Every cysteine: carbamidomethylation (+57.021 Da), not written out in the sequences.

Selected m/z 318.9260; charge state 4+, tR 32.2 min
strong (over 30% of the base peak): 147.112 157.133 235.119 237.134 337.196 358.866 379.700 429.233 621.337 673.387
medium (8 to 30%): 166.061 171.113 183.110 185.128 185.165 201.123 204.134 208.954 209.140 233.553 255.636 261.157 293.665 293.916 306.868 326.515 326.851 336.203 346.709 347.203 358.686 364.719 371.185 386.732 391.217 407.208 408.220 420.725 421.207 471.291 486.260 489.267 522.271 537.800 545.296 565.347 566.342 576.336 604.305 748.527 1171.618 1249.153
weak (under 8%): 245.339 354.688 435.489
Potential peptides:
1. TPPHFQPHLAK [95%]
Mods: none
Calculated monoisotopic mass: 1271.6775 Da
Precursor error: -2.0 ppm
Share of listed intensity explained: 26%
Identified fragments: {"147.112": "y1", "171.113": "a2", "201.123": "y2-NH3", "293.665": "y10⁴⁺", "293.916": "y10⁴⁺ iso1", "326.515": "y8³⁺", "326.851": "y8³⁺ iso1", "347.203": "y6²⁺", "358.866": "y9³⁺", "391.217": "y10³⁺", "489.267": "y8²⁺", "537.800": "y9²⁺", "565.347": "y5", "1171.618": "y10"}

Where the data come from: Species sampled: Cricetulus griseus. Sample details: strain: CHO-K1 (monoclonal antibody producing); material: cells; medium: SFM-II; treatment: temperature shift to 31 °C. Enzymatic digestion was performed using trypsin. Instrument used: Orbitrap Eclipse. Fragmentation used: HCD.